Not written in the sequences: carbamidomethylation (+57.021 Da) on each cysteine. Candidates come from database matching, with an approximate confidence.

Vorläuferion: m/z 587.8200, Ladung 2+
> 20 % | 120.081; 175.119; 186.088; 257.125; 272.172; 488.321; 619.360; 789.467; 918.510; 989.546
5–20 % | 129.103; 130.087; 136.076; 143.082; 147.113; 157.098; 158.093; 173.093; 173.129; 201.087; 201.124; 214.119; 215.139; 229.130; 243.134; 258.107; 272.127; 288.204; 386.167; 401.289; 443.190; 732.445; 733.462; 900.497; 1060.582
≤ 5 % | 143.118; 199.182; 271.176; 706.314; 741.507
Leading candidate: [Carbamyl]-AAAEGLMSLLR - 90%
PTMs: carbamylation on the N-terminus; Chemical formula: C49H87N15O16S; Share of listed intensity explained: 78%; Bond coverage: 10 of 10; From protein: Cell division cycle protein 27 homolog (CDC27, P30260); Protein positions: 457-467
Peak identities:
  789.467 y7
  186.088 b2
  918.510 y8
  619.360 y5
  257.125 b3
  175.119 y1
  488.321 y4
  989.546 y9
  443.190 b5
  732.445 y6
  201.087 internal AE
  143.082 internal AA
  258.107 internal AEG
  1060.582 y10
  288.204 y2
  173.129 internal SL-CO
  401.289 y3
  201.124 internal SL
  900.497 y8-H2O
  386.167 b4
  158.093 a2
  272.127 internal AAE
  173.093 internal AE-CO
  229.130 a3
  271.176 y2-NH3

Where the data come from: The sample is from Homo sapiens. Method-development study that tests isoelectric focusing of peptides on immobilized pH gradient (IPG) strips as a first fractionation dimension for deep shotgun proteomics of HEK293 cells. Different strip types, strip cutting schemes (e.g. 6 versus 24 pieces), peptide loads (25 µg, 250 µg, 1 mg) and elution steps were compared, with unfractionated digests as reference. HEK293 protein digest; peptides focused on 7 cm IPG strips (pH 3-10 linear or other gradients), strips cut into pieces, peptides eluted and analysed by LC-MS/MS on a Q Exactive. Sample conditions: run type: fraction series; strain: HEK293; material: cells; dose: 250 µg peptide; fraction: 02. Digest: trypsin. The technique used to fragment the peptides was HCD.